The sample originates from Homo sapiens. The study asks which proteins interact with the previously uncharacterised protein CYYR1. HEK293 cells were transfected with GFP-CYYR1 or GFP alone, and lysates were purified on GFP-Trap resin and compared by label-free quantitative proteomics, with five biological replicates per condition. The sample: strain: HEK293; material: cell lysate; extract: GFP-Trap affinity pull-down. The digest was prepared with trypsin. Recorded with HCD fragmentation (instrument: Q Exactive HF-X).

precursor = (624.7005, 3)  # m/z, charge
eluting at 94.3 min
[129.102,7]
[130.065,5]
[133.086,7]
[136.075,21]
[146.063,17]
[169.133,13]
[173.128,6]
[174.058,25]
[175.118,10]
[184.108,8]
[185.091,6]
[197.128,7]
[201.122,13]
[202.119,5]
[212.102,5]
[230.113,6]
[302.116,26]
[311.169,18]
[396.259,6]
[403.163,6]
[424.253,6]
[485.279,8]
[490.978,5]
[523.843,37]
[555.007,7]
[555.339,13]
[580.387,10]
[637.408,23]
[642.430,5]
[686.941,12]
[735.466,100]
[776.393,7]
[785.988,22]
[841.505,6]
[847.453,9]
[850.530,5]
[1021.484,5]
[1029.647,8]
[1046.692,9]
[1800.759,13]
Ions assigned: 175.12 y_1 +R, 523.84 y_9^2+, 580.39 y_10^2+ +I, 637.41 y_11^2+ +N, 686.94 y_12^2+ +V, 735.47 y_13^2+ +P, 785.99 y_14^2+ +T, 174.06 b_1 +[Acetyl]-M, 302.12 b_2 +Q, 403.16 b_3 +T, 1029.65 y_9-17, 841.51 y_15-17^2+, 146.06 a_1, 169.13 internal PV-28, 197.13 internal PV, 202.12 internal QT-28, 212.10 internal QT-18, 230.11 internal QT, 311.17 internal PVN, 424.25 internal PVNI
Interpretation: [Acetyl]-MQTPVNIPVPVLRLPR [99%]
Theoretical neutral mass: 1871.0815 Da
Precursor error: -1.0 ppm
Backbone bonds with an ion: 8 of 15
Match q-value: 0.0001
Source protein: Gem-associated protein 7 (GEMIN7, Q9H840)
Taxon: Homo sapiens
Precursor neutral mass: 1871.080 Da
Residues whose order the peaks leave open: P8-P15